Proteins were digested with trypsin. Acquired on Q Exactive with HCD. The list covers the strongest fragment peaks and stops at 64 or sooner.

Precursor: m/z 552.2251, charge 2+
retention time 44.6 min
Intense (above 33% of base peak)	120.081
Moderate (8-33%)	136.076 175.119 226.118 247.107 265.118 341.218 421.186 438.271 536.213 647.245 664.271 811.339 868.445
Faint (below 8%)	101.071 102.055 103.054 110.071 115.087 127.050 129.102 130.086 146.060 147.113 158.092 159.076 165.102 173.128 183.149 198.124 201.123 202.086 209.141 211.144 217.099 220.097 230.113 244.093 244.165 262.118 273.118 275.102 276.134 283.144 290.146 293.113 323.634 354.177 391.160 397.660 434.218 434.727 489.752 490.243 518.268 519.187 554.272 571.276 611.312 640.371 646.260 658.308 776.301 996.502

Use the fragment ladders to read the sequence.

A neutral mass of 1102.436 Da follows from the precursor at m/z 552.2251 with charge 2+.

Take water plus a proton (19.018) as the start and read the y series from the C-terminus:
y1 175.119: +156.101 = R
y2 290.146: +115.027 = D
y3 421.186: +131.040 = M
y4 536.213: +115.027 = D
y5 664.271: +128.058 = Q
y6 811.339: +147.068 = F
Final y -> MH+: 292.10 = possibly E + Y

Sequence with mass gaps: [gap 292.10]FQDMDR.

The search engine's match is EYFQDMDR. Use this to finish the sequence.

292.10 Da is EY, whose residues add up to 292.106.
Peptide mass: 1102.439 Da (calculated).

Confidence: 99%
Fragment assignments:
Imm-Q	101.071
a1	102.055
Imm-F	120.081
Imm-Y	136.076
y1-NH3	158.092
y1	175.119
QD internal	244.093
a2	265.118
y2-NH3	273.118
b2-H2O	275.102
FQ internal	276.134
y2	290.146
b2	293.113
y5-H2O 2+	323.634
FQD internal	391.160
y6-NH3 2+	397.660
y3	421.186
y4-NH3	519.187
y4	536.213
y5-H2O	646.260
y5-NH3	647.245
y5	664.271
y6	811.339